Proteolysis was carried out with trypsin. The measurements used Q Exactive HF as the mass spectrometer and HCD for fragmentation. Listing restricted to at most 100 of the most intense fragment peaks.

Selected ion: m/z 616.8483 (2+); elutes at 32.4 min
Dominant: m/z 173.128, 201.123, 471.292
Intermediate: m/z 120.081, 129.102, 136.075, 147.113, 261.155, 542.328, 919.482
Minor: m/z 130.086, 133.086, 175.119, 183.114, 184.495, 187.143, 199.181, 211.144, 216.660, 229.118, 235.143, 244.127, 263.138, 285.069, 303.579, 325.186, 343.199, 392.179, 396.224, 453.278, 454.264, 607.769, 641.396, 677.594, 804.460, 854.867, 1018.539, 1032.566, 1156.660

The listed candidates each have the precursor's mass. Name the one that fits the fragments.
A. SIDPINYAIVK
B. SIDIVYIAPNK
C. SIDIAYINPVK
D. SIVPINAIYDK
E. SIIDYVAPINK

SIIDYVAPINK, choice E. Matched b and y ions per candidate: 3 for A, 6 for B, 4 for C, 3 for D and 9 for E.

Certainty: secure
Fragment assignments:
129.102	y1-H2O
130.086	y1-NH3
136.075	imm. Y
147.113	y1
173.128	a2
183.114	b2-H2O
201.123	b2
211.144	internal-PI
229.118	internal-ID
235.143	internal-YV-CO
244.127	y2-NH3
261.155	y2
263.138	internal-YV
325.186	internal-PIN
392.179	internal-IDY
396.224	internal-APIN
453.278	y4-H2O
454.264	y4-NH3
471.292	y4
542.328	y5
641.396	y6
804.460	y7
919.482	y8
1032.566	y9